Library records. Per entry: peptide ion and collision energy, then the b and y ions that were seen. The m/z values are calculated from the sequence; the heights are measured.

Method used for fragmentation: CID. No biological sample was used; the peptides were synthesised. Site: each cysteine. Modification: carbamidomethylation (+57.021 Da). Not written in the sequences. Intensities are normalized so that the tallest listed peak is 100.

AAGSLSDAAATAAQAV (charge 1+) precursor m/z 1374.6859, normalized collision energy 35
400.219;1 "b5"
459.256;2 "y5"
602.278;3 "b7"
631.341;2 "y7"
673.315;1 "b8"
702.378;4 "y8"
744.352;10 "b9"
773.415;4 "y9"
815.389;11 "b10"
888.442;3 "y10"
916.437;17 "b11"
975.474;5 "y11"
987.474;16 "b12"
1058.511;19 "b13"
1088.558;1 "y12"
1186.570;36 "b14"
1232.612;7 "y14"
1257.607;100 "b15"

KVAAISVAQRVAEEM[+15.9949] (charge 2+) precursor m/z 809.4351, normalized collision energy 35
228.171;1 "b2"
295.096;5 "y2"
299.208;2 "b3"
335.218;1 "b7²⁺"
370.245;3 "b4"
424.138;6 "y3"
434.766;1 "b9²⁺"
475.224;1 "y8²⁺"
483.329;21 "b5"
495.176;9 "y4"
512.817;2 "b10²⁺"
562.351;3 "b11²⁺"
568.274;1 "y10²⁺"
570.361;8 "b6"
594.244;9 "y5"
597.870;8 "b12²⁺"
660.335;1 "y12²⁺"
662.391;25 "b13²⁺"
669.429;21 "b7"
726.912;100 "b14²⁺"
740.466;12 "b8"
745.388;6 "y14²⁺"
750.345;18 "y6"
868.525;10 "b9"
878.404;17 "y7"
949.441;43 "y8"
1024.626;17 "b10"
1048.509;16 "y9"
1123.695;21 "b11"
1135.541;58 "y10"
1194.732;34 "b12"
1248.625;12 "y11"
1319.662;6 "y12"
1323.774;20 "b13"
1390.699;12 "y13"
1452.817;6 "b14"
1489.768;3 "y14"

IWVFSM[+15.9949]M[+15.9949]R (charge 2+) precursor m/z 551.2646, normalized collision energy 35
175.119;1 "y1"
300.171;61 "b2"
322.154;2 "y2"
352.149;1 "y5²⁺"
399.239;25 "b3"
401.683;6 "y6²⁺"
469.190;6 "y3"
494.723;13 "y7²⁺"
546.307;1 "b4"
556.222;1 "y4"
633.340;2 "b5"
703.290;62 "y5"
780.375;1 "b6"
802.359;100 "y6"
927.410;1 "b7"
988.438;1 "y7"

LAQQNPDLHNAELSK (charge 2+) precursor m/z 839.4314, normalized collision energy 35
234.145;1 "y2"
313.187;3 "b3"
347.229;4 "y3"
399.709;1 "y7²⁺"
441.246;3 "b4"
456.251;1 "y8²⁺"
476.271;5 "y4"
509.259;1 "b9²⁺"
547.309;5 "y5"
555.289;12 "b5"
562.291;2 "y10²⁺"
566.281;1 "b10²⁺"
601.799;2 "b11²⁺"
619.312;2 "y11²⁺"
652.341;3 "b6"
661.352;9 "y6"
666.321;5 "b12²⁺"
683.341;2 "y12²⁺"
722.863;3 "b13²⁺"
747.371;14 "y13²⁺"
766.379;5 "b14²⁺"
767.368;6 "b7"
782.889;12 "y14²⁺"
798.410;25 "y7"
880.452;5 "b8"
911.495;20 "y8"
1017.511;9 "b9"
1026.521;6 "y9"
1123.574;100 "y10"
1131.554;5 "b10"
1202.591;7 "b11"
1237.617;28 "y11"
1331.634;12 "b12"
1365.676;6 "y12"
1444.718;12 "b13"
1493.734;1 "y13"
1531.750;5 "b14"

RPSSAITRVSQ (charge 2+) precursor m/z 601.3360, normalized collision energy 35
234.108;13 "y2"
250.135;1 "b5²⁺"
254.161;10 "b2"
306.677;1 "b6²⁺"
333.177;2 "y3"
341.193;4 "b3"
352.208;1 "y6²⁺"
357.201;3 "b7²⁺"
387.727;1 "y7²⁺"
428.225;5 "b4"
431.243;3 "y8²⁺"
435.251;44 "b8²⁺"
484.785;21 "b9²⁺"
489.278;12 "y4"
499.262;18 "b5"
523.285;13 "y10²⁺"
528.301;100 "b10²⁺"
590.326;5 "y5"
612.346;21 "b6"
703.410;10 "y6"
713.394;12 "b7"
774.447;11 "y7"
861.479;13 "y8"
869.495;1 "b8"
948.511;22 "y9"
968.564;2 "b9"
1045.564;83 "y10"
1055.596;2 "b10"

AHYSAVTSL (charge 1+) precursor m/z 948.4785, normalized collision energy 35
320.182;1 "y3"
372.167;12 "b3"
419.250;1 "y4"
459.199;5 "b4"
490.287;1 "y5"
530.236;19 "b5"
577.319;1 "y6"
629.304;100 "b6"
730.352;48 "b7"
740.383;10 "y7"
817.384;71 "b8"
877.441;2 "y8"

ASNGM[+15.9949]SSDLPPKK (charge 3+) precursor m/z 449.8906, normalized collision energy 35
138.108;1 "y2²⁺"
147.113;6 "y1"
159.076;10 "b2"
235.160;11 "y4²⁺"
273.119;1 "b3"
275.208;2 "y2"
291.702;14 "y5²⁺"
330.141;2 "b4"
349.216;3 "y6²⁺"
372.261;66 "y3"
436.248;14 "y8²⁺"
469.313;18 "y4"
477.176;1 "b5"
509.766;4 "y9²⁺"
538.276;36 "y10²⁺"
564.208;10 "b6"
582.397;22 "y5"
595.298;100 "y11²⁺"
601.280;11 "b12²⁺"
638.814;31 "y12²⁺"
651.240;1 "b7"
697.424;6 "y6"
766.267;9 "b8"
784.456;1 "y7"
871.488;1 "y8"
879.351;1 "b9"
976.404;1 "b10"
1073.457;1 "b11"

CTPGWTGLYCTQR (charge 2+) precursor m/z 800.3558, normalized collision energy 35
262.086;3 "b2"
303.178;1 "y2"
359.138;1 "b3"
404.225;2 "y3"
416.160;1 "b4"
449.216;1 "y7²⁺"
564.256;7 "y4"
602.239;6 "b5"
621.290;1 "y10²⁺"
669.817;100 "y11²⁺"
703.287;4 "b6"
720.340;2 "y12²⁺"
727.319;13 "y5"
760.308;8 "b7"
840.403;2 "y6"
873.392;4 "b8"
897.425;14 "y7"
998.472;24 "y8"
1036.456;3 "b9"
1184.552;3 "y9"
1196.486;2 "b10"
1241.573;2 "y10"
1297.534;1 "b11"
1338.626;21 "y11"
1425.593;3 "b12"

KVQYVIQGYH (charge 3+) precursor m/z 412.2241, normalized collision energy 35
156.077;11 "y1"
160.074;1 "y2²⁺"
228.171;2 "b2"
252.614;21 "y4²⁺"
260.150;1 "b4²⁺"
309.156;60 "y5²⁺"
309.684;60 "b5²⁺"
319.140;2 "y2"
356.229;11 "b3"
358.690;4 "y6²⁺"
366.226;44 "b6²⁺"
376.162;43 "y3"
430.255;18 "b7²⁺"
440.222;20 "y7²⁺"
458.766;3 "b8²⁺"
504.220;89 "y4"
504.251;89 "y8²⁺"
519.293;26 "b4"
540.298;2 "b9²⁺"
553.785;5 "y9²⁺"
617.304;38 "y5"
618.361;100 "b5"
716.373;1 "y6"
731.445;12 "b6"
859.504;1 "b7"
879.436;1 "y7"

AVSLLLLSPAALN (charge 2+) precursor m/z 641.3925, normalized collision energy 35
246.145;1 "y2"
258.145;1 "b3"
317.182;1 "y3"
371.229;1 "b4"
388.219;1 "y4"
484.313;8 "b5"
485.272;15 "y5"
572.304;96 "y6"
597.397;11 "b6"
685.388;11 "y7"
710.481;100 "b7"
797.513;13 "b8"
798.472;18 "y8"
894.566;1 "b9"
911.556;2 "y9"
965.603;2 "b10"
1024.640;1 "y10"
1036.640;7 "b11"
1111.672;1 "y11"
1149.724;17 "b12"

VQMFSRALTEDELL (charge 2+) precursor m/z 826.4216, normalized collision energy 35
245.186;4 "y2"
359.175;3 "b3"
374.229;3 "y3"
410.710;1 "b7²⁺"
467.252;1 "b8²⁺"
489.255;5 "y4"
506.243;1 "b4"
517.776;1 "b9²⁺"
530.288;1 "y9²⁺"
573.804;3 "y10²⁺"
582.298;6 "b10²⁺"
593.275;1 "b5"
618.298;6 "y5"
639.811;13 "b11²⁺"
647.338;4 "y11²⁺"
704.332;100 "b12²⁺"
719.346;27 "y6"
749.376;12 "b6"
760.874;100 "b13²⁺"
776.887;5 "y13²⁺"
820.413;1 "b7"
832.430;1 "y7"
903.467;4 "y8"
933.497;78 "b8"
1034.545;30 "b9"
1059.568;2 "y9"
1146.600;6 "y10"
1163.588;39 "b10"
1278.615;10 "b11"
1293.668;7 "y11"
1407.657;16 "b12"
1424.709;6 "y12"
1520.741;1 "b13"
1552.768;1 "y13"